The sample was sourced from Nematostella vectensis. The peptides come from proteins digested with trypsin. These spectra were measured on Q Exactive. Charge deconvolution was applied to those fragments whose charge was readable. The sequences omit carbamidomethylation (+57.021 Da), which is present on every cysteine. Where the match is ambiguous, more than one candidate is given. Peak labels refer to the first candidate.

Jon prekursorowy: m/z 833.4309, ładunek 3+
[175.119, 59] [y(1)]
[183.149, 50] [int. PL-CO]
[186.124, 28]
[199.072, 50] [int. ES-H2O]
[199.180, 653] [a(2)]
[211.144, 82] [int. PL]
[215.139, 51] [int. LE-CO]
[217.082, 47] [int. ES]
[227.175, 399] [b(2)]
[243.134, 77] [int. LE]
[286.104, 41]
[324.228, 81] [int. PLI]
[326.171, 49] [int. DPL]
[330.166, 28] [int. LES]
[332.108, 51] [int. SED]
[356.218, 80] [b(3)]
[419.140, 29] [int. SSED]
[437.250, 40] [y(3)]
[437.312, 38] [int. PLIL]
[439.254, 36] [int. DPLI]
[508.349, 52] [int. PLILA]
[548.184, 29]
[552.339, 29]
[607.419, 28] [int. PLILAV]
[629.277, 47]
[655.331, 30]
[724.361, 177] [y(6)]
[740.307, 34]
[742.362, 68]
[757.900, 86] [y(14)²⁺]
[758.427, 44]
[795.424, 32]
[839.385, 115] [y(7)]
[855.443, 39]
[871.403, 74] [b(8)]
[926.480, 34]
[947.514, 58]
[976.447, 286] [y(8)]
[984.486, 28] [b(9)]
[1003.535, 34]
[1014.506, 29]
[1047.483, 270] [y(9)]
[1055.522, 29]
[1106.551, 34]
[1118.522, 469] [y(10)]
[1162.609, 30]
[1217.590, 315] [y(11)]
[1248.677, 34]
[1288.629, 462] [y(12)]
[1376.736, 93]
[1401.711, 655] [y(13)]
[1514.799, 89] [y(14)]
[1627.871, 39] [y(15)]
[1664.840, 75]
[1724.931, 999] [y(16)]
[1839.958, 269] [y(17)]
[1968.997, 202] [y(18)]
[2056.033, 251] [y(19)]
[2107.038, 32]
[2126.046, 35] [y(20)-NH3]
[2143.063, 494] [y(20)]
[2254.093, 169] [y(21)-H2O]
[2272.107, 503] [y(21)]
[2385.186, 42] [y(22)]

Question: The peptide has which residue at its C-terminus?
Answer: Arginine (R).

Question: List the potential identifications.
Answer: {"LLESSEDPLILAVAAHDTGEYVR": "99%"}

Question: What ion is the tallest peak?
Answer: m/z: 1724.931 | Ion: y(16) | Description: the last 16 residues (PLILAVAAHDTGEYVR), charge 1+

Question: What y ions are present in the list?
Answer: y1, y3, y6, y7, y8, y9, y10, y11, y12, y13, y14, y15, y16, y17, y18, y19, y20, y21 and y22.

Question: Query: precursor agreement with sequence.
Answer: That is an error of +0.3 ppm, since the calculated m/z is 833.4306.

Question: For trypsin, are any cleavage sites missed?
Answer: No.